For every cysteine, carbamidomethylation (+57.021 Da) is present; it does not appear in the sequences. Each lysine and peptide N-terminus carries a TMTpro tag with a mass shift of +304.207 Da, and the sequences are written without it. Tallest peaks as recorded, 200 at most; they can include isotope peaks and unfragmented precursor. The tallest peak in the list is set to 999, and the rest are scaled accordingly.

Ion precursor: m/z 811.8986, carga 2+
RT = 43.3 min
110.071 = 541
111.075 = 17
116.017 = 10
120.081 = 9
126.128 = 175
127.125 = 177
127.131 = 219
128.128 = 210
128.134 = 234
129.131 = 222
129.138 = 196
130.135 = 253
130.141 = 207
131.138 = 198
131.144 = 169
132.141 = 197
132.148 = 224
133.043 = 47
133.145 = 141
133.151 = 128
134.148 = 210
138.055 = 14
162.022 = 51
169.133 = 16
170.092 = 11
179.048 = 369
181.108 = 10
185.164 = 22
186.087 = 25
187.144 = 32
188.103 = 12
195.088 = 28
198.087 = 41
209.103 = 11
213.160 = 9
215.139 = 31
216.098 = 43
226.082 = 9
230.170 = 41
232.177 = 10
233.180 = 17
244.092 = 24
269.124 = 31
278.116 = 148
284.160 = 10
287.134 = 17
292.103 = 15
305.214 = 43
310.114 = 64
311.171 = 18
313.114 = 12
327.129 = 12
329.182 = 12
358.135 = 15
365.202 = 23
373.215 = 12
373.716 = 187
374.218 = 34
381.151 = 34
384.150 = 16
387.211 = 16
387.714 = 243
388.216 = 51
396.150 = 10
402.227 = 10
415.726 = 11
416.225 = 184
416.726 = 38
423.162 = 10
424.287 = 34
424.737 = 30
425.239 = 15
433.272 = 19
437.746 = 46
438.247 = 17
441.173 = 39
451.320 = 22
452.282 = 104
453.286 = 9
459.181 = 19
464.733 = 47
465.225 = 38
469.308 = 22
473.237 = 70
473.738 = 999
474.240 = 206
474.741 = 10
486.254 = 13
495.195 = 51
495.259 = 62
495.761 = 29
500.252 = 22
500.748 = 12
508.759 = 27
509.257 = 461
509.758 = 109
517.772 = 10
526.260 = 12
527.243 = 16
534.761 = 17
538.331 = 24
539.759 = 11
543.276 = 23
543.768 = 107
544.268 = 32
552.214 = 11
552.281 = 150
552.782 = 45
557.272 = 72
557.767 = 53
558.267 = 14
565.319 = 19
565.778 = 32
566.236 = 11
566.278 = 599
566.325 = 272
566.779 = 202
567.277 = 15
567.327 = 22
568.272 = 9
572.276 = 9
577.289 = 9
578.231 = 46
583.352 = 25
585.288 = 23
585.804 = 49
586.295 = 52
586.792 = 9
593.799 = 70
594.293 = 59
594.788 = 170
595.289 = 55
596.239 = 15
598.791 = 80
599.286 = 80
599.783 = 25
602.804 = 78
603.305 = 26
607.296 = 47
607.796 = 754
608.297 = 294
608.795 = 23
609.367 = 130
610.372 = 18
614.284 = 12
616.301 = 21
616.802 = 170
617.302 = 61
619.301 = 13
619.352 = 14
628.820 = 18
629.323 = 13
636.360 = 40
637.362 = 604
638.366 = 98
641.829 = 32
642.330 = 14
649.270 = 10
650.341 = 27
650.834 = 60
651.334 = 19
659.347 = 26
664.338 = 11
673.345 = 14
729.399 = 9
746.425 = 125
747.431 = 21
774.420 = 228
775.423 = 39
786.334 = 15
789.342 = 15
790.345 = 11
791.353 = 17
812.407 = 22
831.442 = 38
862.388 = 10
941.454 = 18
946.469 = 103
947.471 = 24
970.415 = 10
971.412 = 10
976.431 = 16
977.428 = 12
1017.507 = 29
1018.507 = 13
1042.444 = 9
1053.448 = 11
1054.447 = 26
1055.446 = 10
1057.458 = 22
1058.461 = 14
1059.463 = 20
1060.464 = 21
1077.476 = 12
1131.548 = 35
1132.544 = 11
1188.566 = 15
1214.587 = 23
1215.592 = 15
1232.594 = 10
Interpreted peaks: 179.048 (y_1 +C), 278.116 (y_2 +V), 452.282 (b_1 +F), 566.325 (b_2 +N), 637.362 (b_3 +A), 774.420 (b_4 +H), 831.442 (b_5 +G), 946.469 (b_6 +D), 473.738 (b_6^2), 1017.507 (b_7 +A), 509.257 (b_7^2), 1131.548 (b_8 +N), 566.278 (b_8^2), 1232.594 (b_9 +T), 616.802 (b_9^2), 673.345 (b_10^2 +I), 474.240 (y_4-H2O), 619.352 (b_3-H2O), 464.733 (b_6-H2O^2), 465.225 (b_6-NH3^2), 500.252 (b_7-H2O^2), 557.272 (b_8-H2O^2), 557.767 (b_8-NH3^2), 1214.587 (b_9-H2O), 607.796 (b_9-H2O^2), 664.338 (b_10-H2O^2), 424.287 (a_1), 538.331 (a_2), 609.367 (a_3), 746.425 (a_4), 181.108 (internal-AH-CO), 185.164 (internal-IV-CO), 186.087 (internal-NA), 187.144 (internal-TI-CO), 188.103 (internal-NT-CO), 195.088 (internal-HG), 198.087 (internal-NT-H2O), 209.103 (internal-AH), 213.160 (internal-IV), 215.139 (internal-TI), 216.098 (internal-NT), 244.092 (internal-GDA), 269.124 (internal-ANT-H2O), 287.134 (internal-ANT), 310.114 (internal-HGD), 311.171 (internal-NTI-H2O), 329.182 (internal-NTI), 358.135 (internal-GDAN), 381.151 (internal-AHGD), 110.071 (imm. H), 120.081 (imm. F), 133.043 (imm. C(cam)), 305.214 (whole tag), 126.128 (tag reporter), 127.125 (tag reporter), 127.131 (tag reporter), 128.128 (tag reporter), 128.134 (tag reporter), 129.131 (tag reporter), 129.138 (tag reporter), 130.135 (tag reporter), 130.141 (tag reporter), 131.138 (tag reporter), 131.144 (tag reporter), 132.141 (tag reporter), 132.148 (tag reporter), 133.145 (tag reporter), 133.151 (tag reporter), 134.148 (tag reporter), 111.075 (imm. H 13C), 453.286 (b_1 13C), 500.748 (b_7-H2O^2 13C), 509.758 (b_7^2 13C), 558.267 (b_8-NH3^2 13C), 566.779 (b_8^2 13C), 567.277 (b_8^2 13C2), 567.327 (b_2 13C), 608.297 (b_9-H2O^2 13C), 608.795 (b_9-H2O^2 13C2), 610.372 (a_3 13C), 617.302 (b_9^2 13C), 638.366 (b_3 13C), 747.431 (a_4 13C), 775.423 (b_4 13C), 947.471 (b_6 13C), 1018.507 (b_7 13C), 1132.544 (b_8 13C), 1215.592 (b_9-H2O 13C)
Sequence: FNAHGDANTIVC
P(correct): 0.99
Alternative assignments: none found
Molecular formula: C63[13C]7H108N18[15N]2O22S; Calculated monoisotopic mass: 1621.7843 Da; Precursor mass error: -1.0 ppm; Matched intensity: 75%; Backbone bonds with an ion: 11 of 11; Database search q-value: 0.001; Protein match: Galectin-1 (LGALS1, P09382); Position in protein: 50-61; Protein's organism: Homo sapiens; Precursor neutral mass: 1621.783 Da

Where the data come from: The biological source of the sample is Homo sapiens. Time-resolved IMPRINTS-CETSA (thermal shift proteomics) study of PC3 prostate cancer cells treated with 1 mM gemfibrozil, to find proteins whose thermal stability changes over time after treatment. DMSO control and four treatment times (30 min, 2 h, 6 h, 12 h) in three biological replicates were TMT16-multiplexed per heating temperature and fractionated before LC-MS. Conditions of this sample: strain: PC3; fraction: 7. Proteins were cut into peptides with trypsin. Setup: Q Exactive, HCD.